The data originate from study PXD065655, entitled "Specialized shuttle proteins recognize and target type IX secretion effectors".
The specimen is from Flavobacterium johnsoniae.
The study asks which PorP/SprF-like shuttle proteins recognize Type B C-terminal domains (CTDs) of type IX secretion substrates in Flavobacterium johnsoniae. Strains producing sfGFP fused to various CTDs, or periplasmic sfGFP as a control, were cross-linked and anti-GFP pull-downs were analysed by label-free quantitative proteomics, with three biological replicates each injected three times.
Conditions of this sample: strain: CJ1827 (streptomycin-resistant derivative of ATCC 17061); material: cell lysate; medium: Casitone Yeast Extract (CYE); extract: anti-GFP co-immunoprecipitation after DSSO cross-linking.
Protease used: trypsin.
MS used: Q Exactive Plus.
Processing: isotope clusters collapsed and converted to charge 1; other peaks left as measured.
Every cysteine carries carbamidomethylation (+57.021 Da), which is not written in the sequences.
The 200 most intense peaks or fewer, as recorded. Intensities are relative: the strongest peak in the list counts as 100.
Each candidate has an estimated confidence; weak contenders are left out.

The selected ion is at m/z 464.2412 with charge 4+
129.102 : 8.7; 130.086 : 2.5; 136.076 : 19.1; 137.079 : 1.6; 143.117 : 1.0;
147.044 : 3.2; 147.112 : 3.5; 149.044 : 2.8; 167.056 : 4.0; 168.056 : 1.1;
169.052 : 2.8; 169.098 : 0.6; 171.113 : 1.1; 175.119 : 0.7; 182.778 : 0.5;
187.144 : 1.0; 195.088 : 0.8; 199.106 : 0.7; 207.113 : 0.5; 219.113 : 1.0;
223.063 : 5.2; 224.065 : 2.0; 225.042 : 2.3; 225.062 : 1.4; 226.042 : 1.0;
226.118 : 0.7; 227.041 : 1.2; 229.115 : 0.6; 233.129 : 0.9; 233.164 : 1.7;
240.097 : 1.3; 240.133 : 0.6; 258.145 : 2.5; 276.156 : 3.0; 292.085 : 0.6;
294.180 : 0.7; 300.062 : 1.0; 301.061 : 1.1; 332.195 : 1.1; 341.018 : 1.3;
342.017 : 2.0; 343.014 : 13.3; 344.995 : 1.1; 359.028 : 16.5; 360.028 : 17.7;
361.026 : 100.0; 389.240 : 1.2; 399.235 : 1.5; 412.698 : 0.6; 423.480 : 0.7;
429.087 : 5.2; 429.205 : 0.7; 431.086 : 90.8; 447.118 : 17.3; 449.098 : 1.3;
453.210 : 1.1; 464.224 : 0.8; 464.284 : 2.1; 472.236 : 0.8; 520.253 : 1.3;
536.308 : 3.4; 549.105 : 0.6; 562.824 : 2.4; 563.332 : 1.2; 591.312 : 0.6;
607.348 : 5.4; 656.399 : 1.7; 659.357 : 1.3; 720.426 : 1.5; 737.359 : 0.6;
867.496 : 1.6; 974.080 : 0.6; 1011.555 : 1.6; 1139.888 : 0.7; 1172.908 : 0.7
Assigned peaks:
mz,ion
147.112,y1 +K
276.156,y2 +E
389.240,y3 +I
536.308,y4 +F
607.348,y5 +A
720.426,y6 +I
867.496,y7 +F
129.102,y1-H2O
130.086,y1-NH3
258.145,y2-H2O
233.129,a2
136.076,imm(Y)
137.079,imm(Y) iso1
Call: YPTTGHSDKFIAFIEK (probable)
Intensity explained: 14%
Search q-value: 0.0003
Precursor neutral mass: 1852.936 Da
Residues the ladder does not order: Y1-K9